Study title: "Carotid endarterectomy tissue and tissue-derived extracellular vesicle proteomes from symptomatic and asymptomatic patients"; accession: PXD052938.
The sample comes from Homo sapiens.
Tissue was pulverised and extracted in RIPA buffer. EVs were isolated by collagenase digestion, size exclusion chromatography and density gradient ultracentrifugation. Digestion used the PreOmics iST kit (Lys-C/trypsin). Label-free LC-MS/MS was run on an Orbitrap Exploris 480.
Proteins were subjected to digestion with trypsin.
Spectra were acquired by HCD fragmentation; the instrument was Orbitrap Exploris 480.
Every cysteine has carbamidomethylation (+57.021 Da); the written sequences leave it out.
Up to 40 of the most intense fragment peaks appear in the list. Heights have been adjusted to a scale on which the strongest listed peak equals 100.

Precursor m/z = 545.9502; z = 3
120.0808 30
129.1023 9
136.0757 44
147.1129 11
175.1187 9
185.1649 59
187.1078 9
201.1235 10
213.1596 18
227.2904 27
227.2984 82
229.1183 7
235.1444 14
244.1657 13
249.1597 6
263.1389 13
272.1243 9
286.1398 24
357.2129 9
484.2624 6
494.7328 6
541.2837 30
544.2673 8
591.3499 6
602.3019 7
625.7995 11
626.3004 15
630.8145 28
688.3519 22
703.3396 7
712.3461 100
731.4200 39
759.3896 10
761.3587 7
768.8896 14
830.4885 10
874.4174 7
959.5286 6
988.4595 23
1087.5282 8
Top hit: VLYGDEEVPRSPFK 99%
Modified residues: none
Elemental formula: C75H114N18O23
Monoisotopic mass: 1634.8304 Da
Bond coverage: 8 of 13
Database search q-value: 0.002
Protein match: Filamin-A (FLNA, P21333)
Taxon: Homo sapiens
Cleavage: one end was not made by the enzyme
Residues whose order the peaks leave open: D5-E6, P9-F13
Annotation:
120.0808 30 F immonium
129.1023 9 y(1)-H2O
136.0757 44 Y immonium
147.1129 11 y(1)
175.1187 9 n/a
185.1649 59 a(2)
187.1078 9 n/a
201.1235 10 EV-CO internal
213.1596 18 b(2)
227.2904 27 n/a
227.2984 82 n/a
229.1183 7 EV internal
235.1444 14 n/a
244.1657 13 n/a
249.1597 6 n/a
263.1389 13 n/a
272.1243 9 n/a
286.1398 24 n/a
357.2129 9 n/a
484.2624 6 n/a
494.7328 6 n/a
541.2837 30 n/a
544.2673 8 n/a
591.3499 6 n/a
602.3019 7 y(10) 2+
625.7995 11 n/a
626.3004 15 n/a
630.8145 28 y(11) 2+
688.3519 22 n/a
703.3396 7 y(12)-H2O 2+
712.3461 100 y(12) 2+
731.4200 39 y(6)
759.3896 10 n/a
761.3587 7 n/a
768.8896 14 y(13) 2+
830.4885 10 y(7)
874.4174 7 n/a
959.5286 6 y(8)
988.4595 23 n/a
1087.5282 8 n/a